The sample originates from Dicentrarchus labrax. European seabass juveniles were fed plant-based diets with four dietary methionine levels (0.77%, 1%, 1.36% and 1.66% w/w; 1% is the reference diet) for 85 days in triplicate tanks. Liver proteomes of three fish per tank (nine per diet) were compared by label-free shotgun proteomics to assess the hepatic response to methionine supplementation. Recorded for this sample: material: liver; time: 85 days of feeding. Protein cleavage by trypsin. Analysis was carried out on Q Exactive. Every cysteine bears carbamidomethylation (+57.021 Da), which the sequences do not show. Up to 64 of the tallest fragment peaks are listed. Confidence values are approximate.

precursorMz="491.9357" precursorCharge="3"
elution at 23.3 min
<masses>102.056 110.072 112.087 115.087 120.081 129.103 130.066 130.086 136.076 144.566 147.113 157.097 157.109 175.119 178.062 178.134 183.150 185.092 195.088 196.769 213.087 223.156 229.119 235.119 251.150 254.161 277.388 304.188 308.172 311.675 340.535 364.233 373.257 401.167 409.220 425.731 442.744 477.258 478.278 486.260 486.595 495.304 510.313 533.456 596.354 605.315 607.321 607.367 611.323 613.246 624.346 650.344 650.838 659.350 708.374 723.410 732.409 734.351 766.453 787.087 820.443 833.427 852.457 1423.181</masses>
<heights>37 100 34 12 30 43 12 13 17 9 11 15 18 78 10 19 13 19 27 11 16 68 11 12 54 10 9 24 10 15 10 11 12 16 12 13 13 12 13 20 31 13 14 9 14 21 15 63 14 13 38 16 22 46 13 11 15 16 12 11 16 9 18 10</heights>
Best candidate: RPLQEVEQYRR
ID confidence: confident
Modifications: none
Precursor mass error: +0.3 ppm
Protein match: RNA helicase (LOC127354275, A0A8C4HW79)
Protein positions: 72-82
Taxon: Dicentrarchus labrax
Precursor neutral mass: 1472.785 Da
What each peak is: Imm-E = 102.056 | Imm-R-NH3 = 112.087 | Imm-Y = 136.076 | y1-H2O = 157.109 | y1 = 175.119 | b2 = 254.161 | y4²⁺ = 311.675 | y6²⁺ = 425.731 | y3-NH3 = 477.258 | b4-NH3 = 478.278 | prec-NH3³⁺ = 486.260 | prec-NH3³⁺ M+1 = 486.595 | b4 = 495.304 | a5 = 596.354 | y4-NH3 = 605.315 | b5-NH3 = 607.321 | b5 = 624.346 | b10²⁺ = 650.344 | y10-NH3²⁺ = 650.838 | y10²⁺ = 659.350 | b6 = 723.410 | y6-NH3 = 833.427 | b7 = 852.457